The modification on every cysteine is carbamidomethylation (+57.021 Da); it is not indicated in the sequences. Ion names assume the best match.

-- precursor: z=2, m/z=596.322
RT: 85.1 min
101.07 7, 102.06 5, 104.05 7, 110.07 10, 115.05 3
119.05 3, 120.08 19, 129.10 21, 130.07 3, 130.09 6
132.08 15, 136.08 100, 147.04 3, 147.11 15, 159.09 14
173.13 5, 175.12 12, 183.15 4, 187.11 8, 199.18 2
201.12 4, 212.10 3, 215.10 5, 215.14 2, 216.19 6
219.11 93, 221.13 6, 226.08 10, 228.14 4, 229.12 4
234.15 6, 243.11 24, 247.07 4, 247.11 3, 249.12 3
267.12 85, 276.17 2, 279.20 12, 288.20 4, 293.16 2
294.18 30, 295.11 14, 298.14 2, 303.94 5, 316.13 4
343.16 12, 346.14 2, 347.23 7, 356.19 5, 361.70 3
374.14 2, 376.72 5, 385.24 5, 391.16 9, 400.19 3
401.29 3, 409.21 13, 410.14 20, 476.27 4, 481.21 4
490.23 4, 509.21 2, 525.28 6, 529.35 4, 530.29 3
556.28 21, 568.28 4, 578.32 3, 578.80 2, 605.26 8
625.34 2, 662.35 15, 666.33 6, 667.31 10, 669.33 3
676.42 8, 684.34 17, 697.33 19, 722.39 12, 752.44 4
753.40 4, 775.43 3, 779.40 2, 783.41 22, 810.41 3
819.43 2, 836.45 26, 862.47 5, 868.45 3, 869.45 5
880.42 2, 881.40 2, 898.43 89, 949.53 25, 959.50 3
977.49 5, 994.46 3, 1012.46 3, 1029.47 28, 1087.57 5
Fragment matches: y1+ 175.12; y2+ 288.20; y3+ 401.29; y4+ 529.35; y5+ 676.42; y6+ 836.45; y7+ 949.53; b2+ 243.11; b3+ 356.19; b2-NH3+ 226.08; Q immonium 101.07; F immonium 120.08
Plausible peptides:
1) NQICFQLLR (strong)
Modified residues: only the fixed ones
Chemical formula: C52H86N16O14S
Calculated mass: 1190.6230 Da
Explained intensity: 14%
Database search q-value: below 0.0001
Protein match: Atypical kinase COQ8B, mitochondrial (Coq8b, Q566J8)
Taxon: Mus musculus
Apparently also in the isolation window: GDARPAEIDSLWEISK/3 at m/z 596.30, with y1+ 147.11; y2+ 234.15; y3+ 347.23; b4+ 400.19; y4+ 476.27; y5+ 662.35; b7+ 697.33; b8+ 810.41; y7+ 862.47

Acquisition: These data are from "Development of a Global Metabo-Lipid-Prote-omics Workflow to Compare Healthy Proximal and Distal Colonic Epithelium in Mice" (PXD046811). Sample source (organism): Mus musculus. The sample: genotype: wild type; health: healthy. Digestion was done with trypsin. Instrument used: Q Exactive HF-X. Fragmentation used: HCD.